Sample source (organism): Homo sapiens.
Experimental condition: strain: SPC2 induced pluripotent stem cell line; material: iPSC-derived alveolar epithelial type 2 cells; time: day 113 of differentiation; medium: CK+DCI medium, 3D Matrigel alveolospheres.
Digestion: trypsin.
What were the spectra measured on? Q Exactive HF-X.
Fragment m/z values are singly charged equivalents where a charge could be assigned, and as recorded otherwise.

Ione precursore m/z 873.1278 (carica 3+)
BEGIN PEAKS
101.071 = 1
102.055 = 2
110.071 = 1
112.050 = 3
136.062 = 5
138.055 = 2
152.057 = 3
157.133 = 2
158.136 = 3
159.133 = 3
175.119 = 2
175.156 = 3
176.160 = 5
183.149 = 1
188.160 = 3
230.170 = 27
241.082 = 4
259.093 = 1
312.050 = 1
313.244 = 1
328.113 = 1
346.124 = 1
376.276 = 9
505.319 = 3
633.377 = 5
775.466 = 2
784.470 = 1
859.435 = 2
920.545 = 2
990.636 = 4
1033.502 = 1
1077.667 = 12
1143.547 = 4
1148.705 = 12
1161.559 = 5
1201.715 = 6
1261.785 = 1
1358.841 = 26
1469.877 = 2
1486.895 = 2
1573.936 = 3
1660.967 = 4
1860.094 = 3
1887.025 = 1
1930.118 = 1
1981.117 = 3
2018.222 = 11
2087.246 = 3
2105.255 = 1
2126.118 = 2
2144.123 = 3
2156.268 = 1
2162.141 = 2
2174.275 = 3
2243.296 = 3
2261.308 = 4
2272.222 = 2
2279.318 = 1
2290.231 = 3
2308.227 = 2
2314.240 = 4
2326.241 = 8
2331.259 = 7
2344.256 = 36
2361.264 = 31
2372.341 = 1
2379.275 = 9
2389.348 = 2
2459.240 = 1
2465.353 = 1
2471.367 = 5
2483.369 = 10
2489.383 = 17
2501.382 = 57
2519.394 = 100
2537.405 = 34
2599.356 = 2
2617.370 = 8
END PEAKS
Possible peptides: {"[Acetyl]-SESS[Phospho]SK[TMT6plex]SSQPLASK[TMT6plex]QEK[TMT6plex]": "65%", "[Acetyl]-SESSS[Phospho]K[TMT6plex]SSQPLASK[TMT6plex]QEK[TMT6plex]": "25%"}
Protein match: High mobility group protein HMG-I/HMG-Y (HMGA1, P17096)
Residues: 2-18
What each peak is (top candidate): 101.07 (Q immonium), 102.06 (a1), 230.17 (cleaved tag), 241.08 (b2-H2O), 259.09 (b2), 328.11 (b3-H2O), 346.12 (b3), 376.28 (y1), 505.32 (y2), 633.38 (y3), 859.44 (b6-H3PO4), 990.64 (y4), 1033.50 (b8-H3PO4), 1077.67 (y5), 1148.71 (y6), 1161.56 (b9-H3PO4), 1261.79 (y7), 1358.84 (y8), 1469.88 (y9-NH3), 1486.90 (y9), 1573.94 (y10), 1660.97 (y11), 1887.03 (b14-H3PO4), 2018.22 (y12), 2087.25 (y13-H2O), 2105.26 (y13), 2144.12 (b16-H3PO4), 2174.28 (y14-H3PO4), 2261.31 (y15-H3PO4), 2617.37 (precursor)